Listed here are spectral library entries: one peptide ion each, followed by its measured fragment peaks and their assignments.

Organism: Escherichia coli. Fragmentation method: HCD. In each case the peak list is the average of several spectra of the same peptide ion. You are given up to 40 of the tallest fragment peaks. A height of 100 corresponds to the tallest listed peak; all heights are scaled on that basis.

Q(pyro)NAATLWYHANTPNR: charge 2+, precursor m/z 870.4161
[120.081,10]; [129.103,23]; [136.076,18] = imm Y; [159.092,12] = imm W;
[175.120,26] = y1; [213.124,10]; [226.119,11] = internal AAT-H2O; [235.145,16];
[244.130,17] = internal AAT; [263.140,10]; [297.121,42] = b3; [343.199,10];
[368.159,33] = b4; [386.217,28] = y3; [405.206,12] = y7²⁺; [451.196,100] = b5-H2O;
[469.206,48] = b5; [487.263,12] = y4; [564.281,68] = b6-H2O; [579.779,15] = y9²⁺;
[582.291,17] = b6; [601.308,23] = y5; [636.317,12] = y10²⁺; [672.347,52] = y6;
[686.843,12] = y11²⁺; [768.373,24] = b7; [809.406,82] = y7; [861.426,23];
[861.916,27]; [933.499,10]; [972.470,90] = y8; [1020.538,11];
[1133.582,13]; [1134.585,22]; [1158.551,80] = y9; [1232.652,12];
[1233.653,23]; [1237.592,12]; [1271.637,25] = y10; [1372.683,15] = y11
Certainty: confident, 99%